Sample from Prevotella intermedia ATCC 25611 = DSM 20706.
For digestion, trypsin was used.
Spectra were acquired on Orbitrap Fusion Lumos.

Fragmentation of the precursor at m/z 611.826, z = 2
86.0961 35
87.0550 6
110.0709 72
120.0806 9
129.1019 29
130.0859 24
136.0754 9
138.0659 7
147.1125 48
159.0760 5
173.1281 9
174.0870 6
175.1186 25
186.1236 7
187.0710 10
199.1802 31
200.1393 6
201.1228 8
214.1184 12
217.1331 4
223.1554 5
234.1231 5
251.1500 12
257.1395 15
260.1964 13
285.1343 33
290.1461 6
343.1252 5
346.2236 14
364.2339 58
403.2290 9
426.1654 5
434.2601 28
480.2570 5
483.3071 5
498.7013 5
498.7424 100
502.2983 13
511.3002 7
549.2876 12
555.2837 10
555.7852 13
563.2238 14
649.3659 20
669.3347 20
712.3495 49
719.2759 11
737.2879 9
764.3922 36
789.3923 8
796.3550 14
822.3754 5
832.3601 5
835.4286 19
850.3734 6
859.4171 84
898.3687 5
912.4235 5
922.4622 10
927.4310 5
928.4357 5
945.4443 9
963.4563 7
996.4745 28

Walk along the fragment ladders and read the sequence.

The precursor has m/z 611.826 and charge 2+, which gives a neutral mass of 1221.637 Da.

From the C-terminus, the y series, with water plus one proton (19.018) as its origin:
y1 147.1125: +128.0947 = K
y2 260.1964: +113.0839 = L/I
y4 434.2601: +174.0637 = a gap consistent with S + S
y5 549.2876: +115.0275 = D
y6 712.3495: +163.0619 = Y
y7 859.4171: +147.0676 = F
y8 996.4745: +137.0574 = H
Final y -> MH+: 226.17 = a gap consistent with L/I + L/I

b ladder as read from the N-terminus, with a proton (1.007) as the base:
b ion 364.2339: +363.2266 = an unresolved gap
b ion 511.3002: +147.0663 = F
b ion 789.3923: +278.0921 = a mass that would fit D + Y, or F + M, or M + M(+15.99)
b ion 963.4563: +174.0640 = a gap consistent with S + S
Taking water and the last b ion from MH+ leaves 241.18 = a mass that would fit K + L/I

Result: <gap 226.17>HFYD<gap 174.0640>LK, incomplete where a mass is shown. Mass does not tell L from I, so L stands for either.

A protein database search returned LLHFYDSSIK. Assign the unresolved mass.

226.17 = LL (calculated 226.168)
174.0640 = SS (calculated 174.064)
Total: 1221.639 Da calculated, 1221.637 Da from the precursor.

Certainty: 0.99
Marked peaks: 86.0961 -> L/I immonium, 110.0709 -> H immonium, 120.0806 -> F immonium, 129.1019 -> y1-H2O, 130.0859 -> y1-NH3, 136.0754 -> Y immonium, 147.1125 -> y1, 173.1281 -> internal SI-CO, 199.1802 -> a2, 201.1228 -> internal SI, 223.1554 -> internal LH-CO, 251.1500 -> internal LH, 257.1395 -> internal HF-CO, 260.1964 -> y2, 285.1343 -> internal HF, 346.2236 -> b3-H2O, 364.2339 -> b3, 426.1654 -> internal FYD, 434.2601 -> y4, 483.3071 -> a4, 498.7424 -> y8++, 511.3002 -> b4, 549.2876 -> y5, 555.2837 -> y9++, 555.7852 -> y9++ 13C, 563.2238 -> internal HFYD, 712.3495 -> y6, 789.3923 -> b6, 859.4171 -> y7, 945.4443 -> b8-H2O, 963.4563 -> b8, 996.4745 -> y8
Probable co-eluting peptide: ADNSADFVIDR [z=2] - 175.1186 -> y1, 187.0710 -> b2, 290.1461 -> y2, 403.2290 -> y3, 502.2983 -> y4, 649.3659 -> y5, 764.3922 -> y6, 835.4286 -> y7, 922.4622 -> y8